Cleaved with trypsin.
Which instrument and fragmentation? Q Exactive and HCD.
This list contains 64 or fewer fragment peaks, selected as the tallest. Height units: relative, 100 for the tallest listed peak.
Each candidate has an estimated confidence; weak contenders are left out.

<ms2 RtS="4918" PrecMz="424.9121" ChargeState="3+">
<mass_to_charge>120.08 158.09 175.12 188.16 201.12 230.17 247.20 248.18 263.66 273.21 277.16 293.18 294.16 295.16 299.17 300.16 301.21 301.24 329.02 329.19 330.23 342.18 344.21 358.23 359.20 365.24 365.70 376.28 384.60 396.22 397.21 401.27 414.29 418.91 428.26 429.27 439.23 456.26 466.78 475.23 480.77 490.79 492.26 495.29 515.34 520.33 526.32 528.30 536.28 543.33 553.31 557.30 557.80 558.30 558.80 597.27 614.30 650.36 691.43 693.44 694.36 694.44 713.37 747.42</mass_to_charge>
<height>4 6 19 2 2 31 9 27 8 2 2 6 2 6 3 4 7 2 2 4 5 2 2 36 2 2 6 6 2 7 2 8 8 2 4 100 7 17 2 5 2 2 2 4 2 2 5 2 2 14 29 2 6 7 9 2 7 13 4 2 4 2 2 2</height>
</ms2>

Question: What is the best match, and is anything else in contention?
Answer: [TMT6plex]-QAPPPPPPSR [0.99]

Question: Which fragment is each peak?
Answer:
b2: 429.27
b1: 358.23
intact tag: 230.17
y5: 553.31
y1: 175.12
y4: 456.26
y6: 650.36
a2: 401.27
y4-NH3: 439.23
y1-NH3: 158.09
y7-NH3++: 365.70
a1: 330.23
b3: 526.32
y5-NH3: 536.28
y3-NH3: 342.18
y3: 359.20
y5++: 277.16
y7: 747.42
precursor-H2O+++: 418.91

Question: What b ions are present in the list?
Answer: b1, b2 and b3.

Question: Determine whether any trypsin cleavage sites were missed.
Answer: No missed sites.

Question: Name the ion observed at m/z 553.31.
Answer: At m/z 553.31 the ion is y5, which denotes the last 5 residues (PPPSR), charge 1+.